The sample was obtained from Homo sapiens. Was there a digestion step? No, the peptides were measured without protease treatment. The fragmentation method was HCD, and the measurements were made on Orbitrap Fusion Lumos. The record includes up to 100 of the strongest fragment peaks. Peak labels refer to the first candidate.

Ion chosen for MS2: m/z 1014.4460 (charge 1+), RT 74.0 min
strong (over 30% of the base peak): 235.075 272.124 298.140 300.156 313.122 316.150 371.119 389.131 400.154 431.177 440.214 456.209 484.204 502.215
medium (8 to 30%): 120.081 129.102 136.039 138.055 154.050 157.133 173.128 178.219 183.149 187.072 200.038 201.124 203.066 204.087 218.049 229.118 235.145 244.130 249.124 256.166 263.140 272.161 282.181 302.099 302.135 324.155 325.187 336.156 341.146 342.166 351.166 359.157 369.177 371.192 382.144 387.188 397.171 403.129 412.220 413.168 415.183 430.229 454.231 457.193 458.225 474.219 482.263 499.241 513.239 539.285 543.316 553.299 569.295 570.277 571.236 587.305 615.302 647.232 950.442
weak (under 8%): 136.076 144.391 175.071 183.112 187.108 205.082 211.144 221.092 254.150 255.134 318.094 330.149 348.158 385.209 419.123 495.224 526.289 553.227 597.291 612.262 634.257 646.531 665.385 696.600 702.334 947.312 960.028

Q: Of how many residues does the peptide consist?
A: Its length is 9 residues.

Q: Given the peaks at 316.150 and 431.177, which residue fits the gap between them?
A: That is a gap of 115.027, so it matches aspartate (D) (residue mass 115.027).

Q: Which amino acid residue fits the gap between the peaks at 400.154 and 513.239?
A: Observed 113.085, residue mass 113.084, matched to leucine or isoleucine (L/I).

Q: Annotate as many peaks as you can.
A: F immonium (120.081); a2 (175.071); b2 (203.066); y2-CH4SO (249.124); internal AIS-H2O (254.150); internal AIS (272.161); internal IDA (300.156); y2 (313.122); b3 (316.150); internal ISM[Oxidation]-H2O (330.149); y3-CH4SO (336.156); internal ISM[Oxidation] (348.158); y3-H2O (382.144); internal SIDA (387.188); y3 (400.154); b4-H2O (413.168); b4 (431.177); a5 (474.219); b5-H2O (484.204); y4-H2O (495.224); b5 (502.215); y4 (513.239); a6 (587.305); b6-H2O (597.291); b6 (615.302); b7 (702.334); p-CH4SO (950.442)

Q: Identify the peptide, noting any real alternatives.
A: DSIDAISM[Oxidation]F, firm, 99%

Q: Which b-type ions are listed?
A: b2, b3, b4, b5, b6 and b7.